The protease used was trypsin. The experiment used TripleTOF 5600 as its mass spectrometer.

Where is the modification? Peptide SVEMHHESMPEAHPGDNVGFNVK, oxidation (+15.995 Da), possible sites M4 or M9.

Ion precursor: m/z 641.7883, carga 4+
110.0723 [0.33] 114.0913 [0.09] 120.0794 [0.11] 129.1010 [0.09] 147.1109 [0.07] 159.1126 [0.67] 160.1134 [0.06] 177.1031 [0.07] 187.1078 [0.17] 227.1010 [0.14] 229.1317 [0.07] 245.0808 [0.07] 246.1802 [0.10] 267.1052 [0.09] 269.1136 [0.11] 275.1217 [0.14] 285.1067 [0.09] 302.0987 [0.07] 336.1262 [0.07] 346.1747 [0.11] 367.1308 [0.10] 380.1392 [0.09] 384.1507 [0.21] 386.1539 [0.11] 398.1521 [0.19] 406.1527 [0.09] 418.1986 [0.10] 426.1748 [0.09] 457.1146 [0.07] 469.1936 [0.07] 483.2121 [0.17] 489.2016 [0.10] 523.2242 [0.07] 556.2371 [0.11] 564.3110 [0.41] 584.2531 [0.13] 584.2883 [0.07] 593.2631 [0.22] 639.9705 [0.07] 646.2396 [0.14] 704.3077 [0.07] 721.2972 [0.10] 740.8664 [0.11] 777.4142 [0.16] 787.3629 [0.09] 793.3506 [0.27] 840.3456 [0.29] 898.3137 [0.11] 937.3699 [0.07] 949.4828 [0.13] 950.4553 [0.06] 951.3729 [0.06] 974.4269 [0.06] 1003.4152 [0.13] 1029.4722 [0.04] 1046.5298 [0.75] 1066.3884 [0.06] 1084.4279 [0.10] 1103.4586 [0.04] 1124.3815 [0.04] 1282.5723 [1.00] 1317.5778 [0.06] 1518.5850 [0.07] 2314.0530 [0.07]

The ions b5 at 584.2531, b6 at 721.2972 and b8 at 937.3699 fit M9 and not M4. The modified residue is M9: SVEMHHESM[+15.9949]PEAHPGDNVGFNVK.

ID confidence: 0.98
Matched peaks:
147.1109	y1
246.1802	y2
564.3110	y5
777.4142	y7
949.4828	y9
1046.5298	y10
740.8664	y14++
793.3506	y21+++
187.1078	b2
584.2531	b5
721.2972	b6
937.3699	b8
469.1936	b8++
1084.4279	b9
1518.5850	b13
951.3729	b17++
129.1010	y1-H2O
1066.3884	b9-H2O
159.1126	a2
227.1010	int. PE
267.1052	int. HE
275.1217	int. HH
384.1507	int. PGDN
110.0723	imm. H
120.0794	imm. F